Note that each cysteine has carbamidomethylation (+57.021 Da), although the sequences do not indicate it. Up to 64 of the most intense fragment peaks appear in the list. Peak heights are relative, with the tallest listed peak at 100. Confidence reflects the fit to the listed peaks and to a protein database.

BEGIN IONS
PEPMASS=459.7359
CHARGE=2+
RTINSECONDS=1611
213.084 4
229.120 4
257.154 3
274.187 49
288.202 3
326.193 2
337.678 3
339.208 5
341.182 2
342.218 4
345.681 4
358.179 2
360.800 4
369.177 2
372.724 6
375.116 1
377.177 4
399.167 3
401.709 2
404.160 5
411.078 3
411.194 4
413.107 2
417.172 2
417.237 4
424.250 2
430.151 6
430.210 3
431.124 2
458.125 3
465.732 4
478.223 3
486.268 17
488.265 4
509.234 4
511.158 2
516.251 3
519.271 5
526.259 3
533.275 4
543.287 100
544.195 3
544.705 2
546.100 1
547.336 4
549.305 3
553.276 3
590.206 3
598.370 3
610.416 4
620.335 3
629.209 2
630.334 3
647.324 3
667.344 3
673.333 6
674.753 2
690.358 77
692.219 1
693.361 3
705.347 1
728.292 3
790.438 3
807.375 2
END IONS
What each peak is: {"274.187": "y2", "486.268": "y4", "543.287": "y5", "690.358": "y6", "345.681": "y6++", "229.120": "b2", "526.259": "y5-NH3", "673.333": "y6-NH3", "358.179": "b3-H2O", "369.177": "int GPDV"}
Ranked matches:
1) EVFGPDVR (0.95)
Molecular formula: C41H63N11O13; Error: -3.7 ppm; Share of listed intensity explained: 61%; Bond coverage: 4 of 7; Taxon: Caulobacter vibrioides; Observed mass: 917.457 Da

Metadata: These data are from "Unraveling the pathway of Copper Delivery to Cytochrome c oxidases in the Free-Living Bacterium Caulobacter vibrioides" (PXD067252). This one is from Caulobacter vibrioides NA1000. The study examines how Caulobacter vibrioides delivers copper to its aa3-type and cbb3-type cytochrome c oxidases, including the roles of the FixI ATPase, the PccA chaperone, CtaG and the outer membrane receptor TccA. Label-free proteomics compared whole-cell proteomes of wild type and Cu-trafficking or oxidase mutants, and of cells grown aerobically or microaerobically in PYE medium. Conditions of this sample: strain: NA1000; material: whole cells. Digestion of the proteins employed trypsin. The spectra were recorded on timsTOF Pro.